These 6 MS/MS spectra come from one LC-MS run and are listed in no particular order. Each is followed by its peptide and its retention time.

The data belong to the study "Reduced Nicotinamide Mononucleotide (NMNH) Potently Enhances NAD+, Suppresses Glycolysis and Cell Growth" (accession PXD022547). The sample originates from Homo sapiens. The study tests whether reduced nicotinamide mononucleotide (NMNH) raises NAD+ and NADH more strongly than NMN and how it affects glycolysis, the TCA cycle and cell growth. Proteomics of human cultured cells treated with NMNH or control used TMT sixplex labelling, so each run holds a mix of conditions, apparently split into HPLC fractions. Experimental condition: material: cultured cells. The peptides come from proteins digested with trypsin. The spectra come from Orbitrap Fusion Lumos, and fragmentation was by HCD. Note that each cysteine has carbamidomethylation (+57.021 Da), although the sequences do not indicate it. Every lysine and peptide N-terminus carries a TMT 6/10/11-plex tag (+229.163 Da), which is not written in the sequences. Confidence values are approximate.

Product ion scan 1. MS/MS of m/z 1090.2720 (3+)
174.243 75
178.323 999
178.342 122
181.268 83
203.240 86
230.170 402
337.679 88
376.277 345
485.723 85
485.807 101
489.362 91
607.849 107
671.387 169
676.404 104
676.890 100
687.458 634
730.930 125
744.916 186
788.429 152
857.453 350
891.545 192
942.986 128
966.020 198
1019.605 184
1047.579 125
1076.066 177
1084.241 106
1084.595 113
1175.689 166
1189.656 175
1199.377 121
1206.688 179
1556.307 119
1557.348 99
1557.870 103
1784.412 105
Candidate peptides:
#1 VGAVDADKHHSLGGQYGVQGFPTIK: confident
Annotated peaks:
mz,ion
376.277,y1
489.362,y2
687.458,y4
891.545,y6
1019.605,y7
1175.689,y9
1206.688,y18 2+
671.387,b5
857.453,b7
607.849,b8 2+
744.916,b10 2+
788.429,b11 2+
966.020,b15 2+
1047.579,b16 2+
1076.066,b17 2+
1189.656,b19 2+
1557.870,b11-H2O
1084.595,prec-NH3 3+
230.170,cleaved tag
RT: 56.2 min

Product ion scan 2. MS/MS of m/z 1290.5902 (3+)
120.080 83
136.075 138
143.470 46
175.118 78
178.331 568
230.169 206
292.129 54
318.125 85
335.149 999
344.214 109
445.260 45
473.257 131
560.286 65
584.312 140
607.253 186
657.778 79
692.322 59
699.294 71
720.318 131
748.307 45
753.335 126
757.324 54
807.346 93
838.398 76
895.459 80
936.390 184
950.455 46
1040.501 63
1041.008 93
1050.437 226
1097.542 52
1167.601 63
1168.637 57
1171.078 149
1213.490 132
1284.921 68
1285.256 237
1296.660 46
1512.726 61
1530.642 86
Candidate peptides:
#1 NESCSENYTTDFIYQLYSEEGKGVFDCR: confident
Annotated peaks:
mz,ion
175.118,y1
335.149,y2
753.335,y6
1167.601,y8
584.312,y8 2+
1296.660,y9
1512.726,y11
838.398,y12 2+
1040.501,y15 2+
344.214,b1
473.257,b2
560.286,b3
720.318,b4
807.346,b5
936.390,b6
1050.437,b7
1213.490,b8
318.125,y2-NH3
950.455,y14-NH3 2+
445.260,a2
692.322,a4
1284.921,prec-NH3 3+
292.129,YQ internal
120.080,immonium F
136.075,immonium Y
230.169,cleaved tag
1041.008,y15 2+ isotope
1285.256,prec-NH3 3+ isotope
RT: 93.1 min

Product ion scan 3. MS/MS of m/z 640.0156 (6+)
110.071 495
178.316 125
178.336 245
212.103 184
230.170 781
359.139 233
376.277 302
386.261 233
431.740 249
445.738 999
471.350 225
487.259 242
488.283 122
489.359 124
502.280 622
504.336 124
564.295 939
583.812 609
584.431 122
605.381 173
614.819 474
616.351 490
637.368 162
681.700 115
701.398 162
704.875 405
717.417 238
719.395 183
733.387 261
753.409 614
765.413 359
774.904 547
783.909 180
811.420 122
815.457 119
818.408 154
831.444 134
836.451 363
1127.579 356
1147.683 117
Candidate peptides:
#1 ALSDHHIYLEGTLLKPNM[Oxidation]VTPGHACTQK: confident
Annotated peaks:
mz,ion
376.277,y1
504.336,y2
605.381,y3
765.413,y4
836.451,y5
487.259,y6 2+
1127.579,y8
564.295,y8 2+
614.819,y9 2+
681.700,y14 3+
719.395,y15 3+
616.351,b4
753.409,b5
445.738,b6 2+
502.280,b7 2+
583.812,b8 2+
704.875,b10 2+
733.387,b11 2+
783.909,b12 2+
717.417,b15 3+
774.904,b12-H2O 2+
831.444,b13-H2O 2+
212.103,PN internal
359.139,PNM[Oxidation] internal
471.350,LK internal
584.431,LLK internal
110.071,immonium H
230.170,cleaved tag
RT: 51.9 min

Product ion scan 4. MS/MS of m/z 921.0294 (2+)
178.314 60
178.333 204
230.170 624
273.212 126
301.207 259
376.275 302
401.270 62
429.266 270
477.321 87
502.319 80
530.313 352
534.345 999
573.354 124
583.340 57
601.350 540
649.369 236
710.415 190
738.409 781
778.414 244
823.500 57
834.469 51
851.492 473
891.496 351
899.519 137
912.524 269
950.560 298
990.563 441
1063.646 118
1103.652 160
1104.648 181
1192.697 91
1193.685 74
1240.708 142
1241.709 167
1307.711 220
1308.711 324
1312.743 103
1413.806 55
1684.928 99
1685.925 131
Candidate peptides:
#1 AQTAHIVLEDGTK: confident
Annotated peaks:
mz,ion
376.275,y1
477.321,y2
534.345,y3
649.369,y4
778.414,y5
891.496,y6
990.563,y7
1103.652,y8
1240.708,y9
301.207,b1
429.266,b2
530.313,b3
601.350,b4
738.409,b5
851.492,b6
950.560,b7
1063.646,b8
1192.697,b9
1307.711,b10
583.340,b4-H2O
834.469,b6-NH3
273.212,a1
401.270,a2
502.319,a3
573.354,a4
710.415,a5
823.500,a6
912.524,prec-NH3 2+
230.170,cleaved tag
1104.648,y8 isotope
1241.709,y9 isotope
1308.711,b10 isotope
RT: 39.3 min

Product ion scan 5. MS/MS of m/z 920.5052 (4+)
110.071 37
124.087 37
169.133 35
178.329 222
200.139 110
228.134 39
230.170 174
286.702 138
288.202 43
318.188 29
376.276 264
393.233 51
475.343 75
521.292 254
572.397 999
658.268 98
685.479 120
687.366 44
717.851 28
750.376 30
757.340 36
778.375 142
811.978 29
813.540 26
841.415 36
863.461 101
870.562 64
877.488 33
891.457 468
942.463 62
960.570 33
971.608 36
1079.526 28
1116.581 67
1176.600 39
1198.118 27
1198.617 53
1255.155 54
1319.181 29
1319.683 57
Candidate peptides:
#1 YQPCLPSTQEDVINKYLEATGQLPVK: confident
Annotated peaks:
mz,ion
376.276,y1
475.343,y2
572.397,y3
286.702,y3 2+
685.479,y4
813.540,y5
870.562,y6
971.608,y7
393.233,b1
521.292,b2
778.375,b4
891.457,b5
1176.600,b8
1116.581,b15 2+
1198.118,b16 2+
1319.181,b18 2+
750.376,a4
863.461,a5
200.139,IN-CO internal
228.134,IN internal
658.268,PSTQED internal
230.170,cleaved tag
1198.617,b16 2+ isotope
1319.683,b18 2+ isotope
RT: 91.7 min

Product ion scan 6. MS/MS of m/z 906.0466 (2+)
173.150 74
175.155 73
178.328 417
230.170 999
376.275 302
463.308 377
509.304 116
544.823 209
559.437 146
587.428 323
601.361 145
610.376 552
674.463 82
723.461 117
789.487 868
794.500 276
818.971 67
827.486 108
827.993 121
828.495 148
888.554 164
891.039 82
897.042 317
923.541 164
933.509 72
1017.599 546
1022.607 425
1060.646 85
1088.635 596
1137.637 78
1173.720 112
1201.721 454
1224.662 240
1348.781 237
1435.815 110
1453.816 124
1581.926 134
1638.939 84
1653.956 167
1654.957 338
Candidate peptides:
#1 KSDVEAIFSK: confident
Annotated peaks:
mz,ion
376.275,y1
463.308,y2
610.376,y3
723.461,y4
794.500,y5
923.541,y6
1022.607,y7
1137.637,y8
1224.662,y9
587.428,b1
674.463,b2
789.487,b3
888.554,b4
1017.599,b5
509.304,b5 2+
1088.635,b6
544.823,b6 2+
1201.721,b7
601.361,b7 2+
1348.781,b8
1435.815,b9
559.437,a1
1060.646,a6
1173.720,a7
897.042,prec-H2O 2+
230.170,cleaved tag
RT: 57.1 min